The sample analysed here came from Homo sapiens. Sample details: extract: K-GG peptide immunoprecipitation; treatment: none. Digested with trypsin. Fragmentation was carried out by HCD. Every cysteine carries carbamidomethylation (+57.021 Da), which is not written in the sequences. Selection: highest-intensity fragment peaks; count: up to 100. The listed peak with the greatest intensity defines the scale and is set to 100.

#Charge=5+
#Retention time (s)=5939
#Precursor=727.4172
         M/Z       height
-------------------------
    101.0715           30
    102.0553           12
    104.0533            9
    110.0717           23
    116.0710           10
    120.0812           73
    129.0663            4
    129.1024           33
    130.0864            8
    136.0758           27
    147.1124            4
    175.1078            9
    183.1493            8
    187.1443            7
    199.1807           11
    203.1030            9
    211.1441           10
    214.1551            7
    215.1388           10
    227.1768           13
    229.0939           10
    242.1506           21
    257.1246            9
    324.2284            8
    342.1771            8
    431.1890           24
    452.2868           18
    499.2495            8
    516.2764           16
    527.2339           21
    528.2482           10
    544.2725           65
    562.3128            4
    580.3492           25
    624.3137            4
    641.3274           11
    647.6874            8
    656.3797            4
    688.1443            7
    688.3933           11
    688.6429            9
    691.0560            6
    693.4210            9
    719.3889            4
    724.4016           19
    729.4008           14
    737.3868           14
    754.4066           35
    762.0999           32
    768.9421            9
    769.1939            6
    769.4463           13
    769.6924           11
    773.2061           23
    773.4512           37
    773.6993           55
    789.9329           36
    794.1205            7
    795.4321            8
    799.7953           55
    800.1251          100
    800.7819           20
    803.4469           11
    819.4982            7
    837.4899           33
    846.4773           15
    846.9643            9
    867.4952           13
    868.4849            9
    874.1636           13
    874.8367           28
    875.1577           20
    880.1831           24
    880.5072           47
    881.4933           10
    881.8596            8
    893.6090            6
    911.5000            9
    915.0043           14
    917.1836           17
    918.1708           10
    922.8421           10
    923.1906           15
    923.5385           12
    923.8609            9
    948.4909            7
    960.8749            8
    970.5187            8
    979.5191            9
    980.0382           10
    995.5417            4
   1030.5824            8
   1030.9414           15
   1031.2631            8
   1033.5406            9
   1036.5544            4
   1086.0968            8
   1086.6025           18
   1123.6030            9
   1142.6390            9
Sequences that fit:
#1 TTNNIPLLQQILLTLQHLPLTVDHLKQNNTAK | 0.99
Modifications: none
Theoretical neutral mass: 3632.0414 Da
Precursor mass error: +2.3 ppm
Intensity explained: 48%
Bonds covered: 16 of 31
Protein: Serine/threonine-protein phosphatase 1 regulatory subunit 10 (PPP1R10, Q96QC0)
Protein positions: 84-115
Species: Homo sapiens
Fragment ions:
147.1124 → y1
803.4469 → y7
789.9329 → y14(2+)
846.4773 → y15(2+)
915.0043 → y16(2+)
1086.0968 → y19(2+)
724.4016 → y19(3+)
1142.6390 → y20(2+)
762.0999 → y20(3+)
799.7953 → y21(3+)
837.4899 → y22(3+)
880.1831 → y23(3+)
922.8421 → y24(3+)
1030.5824 → y27(3+)
203.1030 → b2
431.1890 → b4
544.2725 → b5
641.3274 → b6
754.4066 → b7
867.4952 → b8
995.5417 → b9
1123.6030 → b10
129.1024 → y1-18
130.0864 → y1-17
1036.5544 → y9-17
970.5187 → y17-17(2+)
737.3868 → b7-17
175.1078 → a2
516.2764 → a5
324.2284 → internal-IPL
342.1771 → internal-NNI
452.2868 → internal-PLLQ
580.3492 → internal-PLLQQ
101.0715 → Q immonium
110.0717 → H immonium
800.1251 → y21(3+) isotope
1086.6025 → y19(2+) isotope